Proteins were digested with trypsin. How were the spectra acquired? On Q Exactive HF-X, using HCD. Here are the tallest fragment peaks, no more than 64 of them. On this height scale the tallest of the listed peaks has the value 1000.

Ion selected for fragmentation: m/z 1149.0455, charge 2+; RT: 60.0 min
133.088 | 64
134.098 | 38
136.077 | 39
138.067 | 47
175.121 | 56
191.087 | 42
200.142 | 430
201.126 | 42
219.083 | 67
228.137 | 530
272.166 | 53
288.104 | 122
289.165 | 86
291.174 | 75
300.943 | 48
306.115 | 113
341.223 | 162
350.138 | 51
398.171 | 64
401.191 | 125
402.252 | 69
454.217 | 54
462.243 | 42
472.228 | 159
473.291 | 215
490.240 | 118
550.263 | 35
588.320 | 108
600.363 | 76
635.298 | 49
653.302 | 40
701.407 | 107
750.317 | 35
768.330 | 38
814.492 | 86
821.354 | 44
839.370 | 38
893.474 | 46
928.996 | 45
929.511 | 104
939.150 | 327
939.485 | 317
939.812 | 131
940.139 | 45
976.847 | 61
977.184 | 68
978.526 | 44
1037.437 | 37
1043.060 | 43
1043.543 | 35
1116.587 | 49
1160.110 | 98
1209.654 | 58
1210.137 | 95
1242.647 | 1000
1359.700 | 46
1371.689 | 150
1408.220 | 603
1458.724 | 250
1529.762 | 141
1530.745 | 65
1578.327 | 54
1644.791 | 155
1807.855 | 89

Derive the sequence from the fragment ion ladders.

At charge 2+, a precursor m/z of 1149.0455 gives a neutral mass of 2296.076 Da.

y series from the C-terminal end, starting value H2O + H+ (19.018):
y1 175.121: +156.103 = R
y2 289.165: +114.044 = N
y3 402.252: +113.087 = L/I
y4 473.291: +71.039 = A
y5 588.320: +115.029 = D
y6 701.407: +113.087 = L/I
y7 814.492: +113.085 = L/I
y8 929.511: +115.019 = D
y? 1242.647: +313.136 = a gap, left open
y? 1371.689: +129.042 = E
y? 1458.724: +87.035 = S
y? 1529.762: +71.038 = A
y? 1644.791: +115.029 = D
y? 1807.855: +163.064 = Y
MH+ - last y ion: 489.23 = a gap, left open

From the N-terminus, the b series, with one proton (1.007) as its origin:
b2 219.083: +218.076 = a gap (could be A + M(+15.99), or M + S, in either order)
b3 306.115: +87.032 = S
b5 490.240: +184.125 = a gap (could be A + L/I, in either order)
b6 653.302: +163.062 = Y
b7 768.330: +115.028 = D
b8 839.370: +71.040 = A

These singly charged ions give only part of the sequence: [218.076 Da]S[184.125 Da]YDASE[313.136 Da]DLLDALNR. Mass does not tell L from I, so L stands for either.

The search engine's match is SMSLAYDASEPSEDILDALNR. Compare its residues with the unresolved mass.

SM weighs 218.073, for the gap of 218.076.
LA weighs 184.121, for the gap of 184.125.
PSE weighs 313.127, for the gap of 313.136.
Calculated mass 2296.053 Da; observed 2296.076 Da.

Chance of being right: 0.99
Labelled peaks: 175.121 [y(1)] | 289.165 [y(2)] | 402.252 [y(3)] | 473.291 [y(4)] | 588.320 [y(5)] | 701.407 [y(6)] | 814.492 [y(7)] | 929.511 [y(8)] | 1242.647 [y(11)] | 1371.689 [y(12)] | 1458.724 [y(13)] | 1529.762 [y(14)] | 1644.791 [y(15)] | 1807.855 [y(16)] | 219.083 [b(2)] | 306.115 [b(3)] | 490.240 [b(5)] | 653.302 [b(6)] | 768.330 [b(7)] | 839.370 [b(8)] | 288.104 [b(3)-H2O] | 401.191 [b(4)-H2O] | 472.228 [b(5)-H2O] | 635.298 [b(6)-H2O] | 750.317 [b(7)-H2O] | 821.354 [b(8)-H2O] | 1037.437 [b(10)-H2O] | 191.087 [a(2)] | 462.243 [a(5)] | 200.142 [int. LN-CO] | 201.126 [int. SL] | 228.137 [int. LN] | 272.166 [int. SLA] | 350.138 [int. AYD] | 136.077 [imm(Y)]